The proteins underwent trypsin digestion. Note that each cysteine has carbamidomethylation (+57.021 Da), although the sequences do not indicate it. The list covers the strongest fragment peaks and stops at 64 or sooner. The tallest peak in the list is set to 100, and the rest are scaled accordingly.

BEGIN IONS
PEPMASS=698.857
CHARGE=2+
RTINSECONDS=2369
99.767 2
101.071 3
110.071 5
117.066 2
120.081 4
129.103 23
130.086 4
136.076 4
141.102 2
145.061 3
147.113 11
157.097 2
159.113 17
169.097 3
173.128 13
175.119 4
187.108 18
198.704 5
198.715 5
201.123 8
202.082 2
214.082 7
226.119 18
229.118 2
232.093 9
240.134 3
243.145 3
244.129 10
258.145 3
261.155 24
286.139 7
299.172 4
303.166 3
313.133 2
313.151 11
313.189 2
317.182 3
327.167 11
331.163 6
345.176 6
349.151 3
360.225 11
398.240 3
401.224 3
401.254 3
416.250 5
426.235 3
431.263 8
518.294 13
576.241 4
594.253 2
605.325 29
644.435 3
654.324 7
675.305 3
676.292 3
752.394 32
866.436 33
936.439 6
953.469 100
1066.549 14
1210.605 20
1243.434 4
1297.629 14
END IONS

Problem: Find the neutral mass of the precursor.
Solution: 1395.699 Da, where the mass equals 2 times (m/z − 1.00728).

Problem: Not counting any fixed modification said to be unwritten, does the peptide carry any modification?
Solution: No, nothing to report.

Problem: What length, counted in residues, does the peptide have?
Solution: The peptide is 14 residues long.

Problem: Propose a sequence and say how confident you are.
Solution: VSGSLSNFSSAVNK (confidence 99%)

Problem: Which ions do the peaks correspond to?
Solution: y1 (147.11), y2 (261.16), y3 (360.23), y4 (431.26), y5 (518.29), y6 (605.33), y7 (752.39), y8 (866.44), y9 (953.47), y10 (1066.55), y12 (1210.61), y13 (1297.63), b2 (187.11), b3 (244.13), b4 (331.16), y1-H2O (129.10), y1-NH3 (130.09), y2-H2O (243.15), y9-NH3 (936.44), b2-H2O (169.10), b3-H2O (226.12), b4-H2O (313.15), b5-H2O (426.24), a2 (159.11), a4 (303.17), int(SG-CO) (117.07), int(SG) (145.06), int(SL-CO) (173.13), int(SL) (201.12), int(SN) (202.08), int(SGS-H2O) (214.08), int(SGS) (232.09), int(GSL-H2O) (240.13), int(GSL) (258.15), int(SGSL) (345.18), int(SNF) (349.15), immonium F (120.08)

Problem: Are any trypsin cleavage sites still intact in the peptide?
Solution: No, none.